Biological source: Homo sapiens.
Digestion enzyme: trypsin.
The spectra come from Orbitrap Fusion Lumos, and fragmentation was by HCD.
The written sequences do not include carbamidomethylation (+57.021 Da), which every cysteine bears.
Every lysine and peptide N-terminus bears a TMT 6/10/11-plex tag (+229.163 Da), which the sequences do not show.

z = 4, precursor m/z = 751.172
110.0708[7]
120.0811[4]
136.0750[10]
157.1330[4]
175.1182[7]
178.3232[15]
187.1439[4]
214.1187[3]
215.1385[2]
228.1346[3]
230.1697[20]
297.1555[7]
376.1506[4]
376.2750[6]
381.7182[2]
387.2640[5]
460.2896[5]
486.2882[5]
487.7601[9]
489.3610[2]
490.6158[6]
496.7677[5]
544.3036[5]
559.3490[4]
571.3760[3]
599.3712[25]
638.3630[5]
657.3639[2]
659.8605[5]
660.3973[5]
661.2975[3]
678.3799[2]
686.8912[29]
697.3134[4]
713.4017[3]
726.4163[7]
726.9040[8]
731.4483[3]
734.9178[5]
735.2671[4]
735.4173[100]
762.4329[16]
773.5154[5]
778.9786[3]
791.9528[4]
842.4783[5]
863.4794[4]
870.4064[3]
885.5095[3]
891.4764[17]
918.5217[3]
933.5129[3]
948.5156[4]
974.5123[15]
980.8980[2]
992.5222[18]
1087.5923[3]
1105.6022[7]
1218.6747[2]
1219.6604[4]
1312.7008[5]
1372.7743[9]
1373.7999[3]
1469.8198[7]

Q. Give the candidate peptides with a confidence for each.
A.
1. AQGLYETINVTIPPGTQTDQKIR (99%)

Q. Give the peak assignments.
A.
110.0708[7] none
120.0811[4] none
136.0750[10] imm Y
157.1330[4] none
175.1182[7] y1
178.3232[15] none
187.1439[4] int. TI-CO
214.1187[3] int. NV
215.1385[2] int. TI
228.1346[3] int. IN
230.1697[20] intact tag
297.1555[7] none
376.1506[4] none
376.2750[6] none
381.7182[2] none
387.2640[5] y4^2+
460.2896[5] none
486.2882[5] b3
487.7601[9] none
489.3610[2] none
490.6158[6] y11^3+
496.7677[5] none
544.3036[5] none
559.3490[4] none
571.3760[3] a4
599.3712[25] b4
638.3630[5] y9^2+
657.3639[2] none
659.8605[5] none
660.3973[5] none
661.2975[3] none
678.3799[2] y10-NH3^2+
686.8912[29] y10^2+
697.3134[4] none
713.4017[3] none
726.4163[7] y11-H2O^2+
726.9040[8] y11-NH3^2+
731.4483[3] none
734.9178[5] none
735.2671[4] none
735.4173[100] y11^2+
762.4329[16] b5
773.5154[5] y4
778.9786[3] none
791.9528[4] y12^2+
842.4783[5] y13^2+
863.4794[4] a6
870.4064[3] none
885.5095[3] none
891.4764[17] b6
918.5217[3] none
933.5129[3] none
948.5156[4] none
974.5123[15] b7-H2O
980.8980[2] none
992.5222[18] b7
1087.5923[3] b8-H2O
1105.6022[7] b8
1218.6747[2] none
1219.6604[4] b9
1312.7008[5] none
1372.7743[9] y10
1373.7999[3] none
1469.8198[7] y11

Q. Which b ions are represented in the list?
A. b3, b4, b5, b6, b7, b8 and b9.

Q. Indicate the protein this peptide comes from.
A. DnaJ homolog subfamily A member 3, mitochondrial (DNAJA3, Q96EY1), residues 365 to 387.

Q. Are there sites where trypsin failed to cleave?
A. Cleavage was missed after K21, for a total of 1.

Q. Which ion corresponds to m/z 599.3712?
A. That peak, m/z 599.3712, is b4: the first 4 residues (AQGL), charge 1+.